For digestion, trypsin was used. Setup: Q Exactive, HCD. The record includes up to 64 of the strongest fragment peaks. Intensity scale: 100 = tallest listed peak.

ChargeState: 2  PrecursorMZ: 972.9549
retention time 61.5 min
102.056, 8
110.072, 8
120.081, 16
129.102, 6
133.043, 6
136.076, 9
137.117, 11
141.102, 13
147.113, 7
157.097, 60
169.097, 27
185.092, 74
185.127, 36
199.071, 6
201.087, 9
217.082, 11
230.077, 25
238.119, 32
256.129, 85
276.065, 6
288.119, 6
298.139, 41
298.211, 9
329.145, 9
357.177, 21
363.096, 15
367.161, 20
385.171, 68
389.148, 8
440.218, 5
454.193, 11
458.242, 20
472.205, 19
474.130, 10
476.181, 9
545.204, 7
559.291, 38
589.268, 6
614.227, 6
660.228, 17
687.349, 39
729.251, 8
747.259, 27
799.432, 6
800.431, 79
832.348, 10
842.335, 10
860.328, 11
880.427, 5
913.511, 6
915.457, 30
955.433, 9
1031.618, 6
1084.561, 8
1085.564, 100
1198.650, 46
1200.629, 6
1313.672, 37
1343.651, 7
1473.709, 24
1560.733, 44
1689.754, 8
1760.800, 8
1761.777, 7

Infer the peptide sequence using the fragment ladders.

At charge 2+, a precursor m/z of 972.9549 gives a neutral mass of 1943.895 Da.

Start at 19.018 (water plus a proton) and follow the y series from the C-terminus:
y1 185.127: +166.109 = R(+10.01)
y2 298.211: +113.084 = L/I
y3 458.242: +160.031 = C(+57.02)
y4 559.291: +101.049 = T
y5 687.349: +128.058 = Q
y6 800.431: +113.082 = L/I
y7 915.457: +115.026 = D
y9 1085.564: +170.107 = a gap that could be A + V, or G + L/I
y10 1198.650: +113.086 = L/I
y11 1313.672: +115.022 = D
y12 1473.709: +160.037 = C(+57.02)
y13 1560.733: +87.024 = S
Step from the last y ion to MH+: 384.17 = a gap that this step does not resolve

b ions in order from the N-terminus, measured from a proton (1.007):
b2 185.092: +184.085 = a gap that could be P + S
b3 256.129: +71.037 = A
b4 385.171: +129.042 = E
b5 472.205: +87.034 = S
b7 747.259: +275.054 = a gap that could be C(+57.02) + D

Combined: [184.085 Da]AESC(cam)DL[170.107 Da]DLQTC(cam)LR(+10). These steps give only the mass of each gap. L stands for leucine or isoleucine, which have the same mass.

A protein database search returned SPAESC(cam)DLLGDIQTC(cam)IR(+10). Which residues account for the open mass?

184.085 = SP (calculated 184.085)
170.107 = LG (calculated 170.106)
Peptide mass: 1943.896 Da (calculated).

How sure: 0.99
Ions assigned: 1085.564 (y9), 256.129 (b3), 800.431 (y6), 185.092 (b2), 385.171 (b4), 157.097 (a2), 1198.650 (y10), 1560.733 (y13), 298.139 (int(PAE)), 687.349 (y5), 559.291 (y4), 1313.672 (y11), 185.127 (y1), 238.119 (b3-H2O), 915.457 (y7), 747.259 (b7), 169.097 (int(PA)), 1473.709 (y12), 357.177 (a4), 458.242 (y3), 367.161 (b4-H2O), 472.205 (b5), 660.228 (int(PAESC(cam)D)), 363.096 (int(SC(cam)D)), 141.102 (int(PA-CO)), 454.193 (b5-H2O), 217.082 (int(ES)), 842.335 (b8-H2O), 298.211 (y2), 476.181 (int(SC(cam)DL)), 201.087 (int(AE)), 389.148 (int(C(cam)DL)), 729.251 (b7-H2O), 102.056 (E immonium), 545.204 (int(PAESC(cam))), 133.043 (C(cam) immonium), 614.227 (b6-H2O), 276.065 (int(C(cam)D)), 199.071 (int(ES-H2O)), 288.119 (int(AES))